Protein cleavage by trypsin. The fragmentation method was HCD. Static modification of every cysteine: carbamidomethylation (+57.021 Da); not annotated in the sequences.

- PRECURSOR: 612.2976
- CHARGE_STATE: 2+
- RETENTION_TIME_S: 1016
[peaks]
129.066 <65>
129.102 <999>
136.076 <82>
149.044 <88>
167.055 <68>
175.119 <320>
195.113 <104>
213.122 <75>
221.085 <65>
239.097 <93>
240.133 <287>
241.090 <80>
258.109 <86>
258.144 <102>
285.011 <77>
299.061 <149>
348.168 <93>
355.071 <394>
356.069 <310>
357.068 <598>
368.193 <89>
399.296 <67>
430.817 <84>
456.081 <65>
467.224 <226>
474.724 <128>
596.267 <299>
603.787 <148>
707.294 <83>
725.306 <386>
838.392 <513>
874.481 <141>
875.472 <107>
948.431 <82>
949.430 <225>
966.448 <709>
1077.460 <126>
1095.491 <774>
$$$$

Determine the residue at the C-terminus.
Arginine, R.

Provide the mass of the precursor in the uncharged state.
Take the m/z, subtract 1.00728, multiply what remains by 2, and you get 1222.581 Da.

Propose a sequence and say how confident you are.
KEQLEEYER 0.99

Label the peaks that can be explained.
136.076 = imm Y | 175.119 = y1+ | 240.133 = b2-H2O+ | 258.109 = internal-EQ | 258.144 = b2+ | 368.193 = b3-H2O+ | 467.224 = y3+ | 474.724 = y7-H2O++ | 596.267 = y4+ | 603.787 = parent-NH3++ | 707.294 = y5-H2O+ | 725.306 = y5+ | 838.392 = y6+ | 948.431 = y7-H2O+ | 949.430 = y7-NH3+ | 966.448 = y7+ | 1095.491 = y8+